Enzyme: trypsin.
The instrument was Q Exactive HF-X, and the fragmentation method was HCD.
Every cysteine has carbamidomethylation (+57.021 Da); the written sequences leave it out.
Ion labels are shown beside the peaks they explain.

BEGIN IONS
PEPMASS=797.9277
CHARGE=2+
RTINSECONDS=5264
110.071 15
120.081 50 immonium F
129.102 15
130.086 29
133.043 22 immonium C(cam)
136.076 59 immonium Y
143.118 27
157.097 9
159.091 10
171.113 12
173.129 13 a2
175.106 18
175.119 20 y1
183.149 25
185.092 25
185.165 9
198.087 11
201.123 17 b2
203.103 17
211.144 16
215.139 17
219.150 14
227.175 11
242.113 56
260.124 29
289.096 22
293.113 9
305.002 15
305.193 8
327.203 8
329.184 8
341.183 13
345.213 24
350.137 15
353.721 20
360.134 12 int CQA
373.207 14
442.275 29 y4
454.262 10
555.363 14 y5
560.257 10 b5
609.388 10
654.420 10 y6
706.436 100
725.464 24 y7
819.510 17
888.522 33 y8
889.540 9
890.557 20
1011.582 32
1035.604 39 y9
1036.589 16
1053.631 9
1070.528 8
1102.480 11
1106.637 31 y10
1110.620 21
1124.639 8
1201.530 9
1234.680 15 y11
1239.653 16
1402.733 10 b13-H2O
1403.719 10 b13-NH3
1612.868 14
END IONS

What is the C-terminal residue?
Arginine, written R.

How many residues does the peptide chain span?
Number of residues: 14.

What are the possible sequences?
SLCQAFYAVLPAVR
How sure: 0.99

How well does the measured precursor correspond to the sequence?
Calc. m/z 797.9241, error +4.5 ppm.

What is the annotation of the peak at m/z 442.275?
Identity of m/z 442.275: y4 - the last 4 residues (PAVR), charge 1+.

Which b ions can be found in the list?
b2 and b5.

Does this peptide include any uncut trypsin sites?
It has none.